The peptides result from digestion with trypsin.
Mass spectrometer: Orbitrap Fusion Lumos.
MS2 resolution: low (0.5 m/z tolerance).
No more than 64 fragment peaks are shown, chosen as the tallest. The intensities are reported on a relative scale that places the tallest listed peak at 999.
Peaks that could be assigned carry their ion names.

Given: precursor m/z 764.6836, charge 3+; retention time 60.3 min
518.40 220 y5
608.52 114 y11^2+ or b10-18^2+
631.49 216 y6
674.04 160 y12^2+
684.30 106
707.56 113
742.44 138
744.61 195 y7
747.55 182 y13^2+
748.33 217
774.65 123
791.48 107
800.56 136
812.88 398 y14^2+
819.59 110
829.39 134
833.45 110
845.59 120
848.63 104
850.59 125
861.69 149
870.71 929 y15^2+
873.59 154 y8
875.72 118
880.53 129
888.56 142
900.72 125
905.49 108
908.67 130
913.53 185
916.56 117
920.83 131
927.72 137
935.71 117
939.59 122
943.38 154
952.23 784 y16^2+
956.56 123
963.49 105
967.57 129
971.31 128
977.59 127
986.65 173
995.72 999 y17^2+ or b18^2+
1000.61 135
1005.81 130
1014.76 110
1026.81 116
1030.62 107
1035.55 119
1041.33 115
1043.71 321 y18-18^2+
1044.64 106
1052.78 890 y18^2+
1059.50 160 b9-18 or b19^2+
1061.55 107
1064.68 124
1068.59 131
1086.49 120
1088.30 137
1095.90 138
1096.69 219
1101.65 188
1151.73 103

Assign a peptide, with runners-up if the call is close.
TSNSYDMFMRGEEILSGAQR (99%)

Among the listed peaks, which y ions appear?
y5, y6, y7, y8, y12, y13, y14, y15, y16 and y18.

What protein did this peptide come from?
Aspartate--tRNA ligase, cytoplasmic (DARS1, A0A6J0SJV2), residues 414 to 433.

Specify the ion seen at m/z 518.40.
m/z 518.40 is identified as y5, representing the last 5 residues (SGAQR), charge 1+.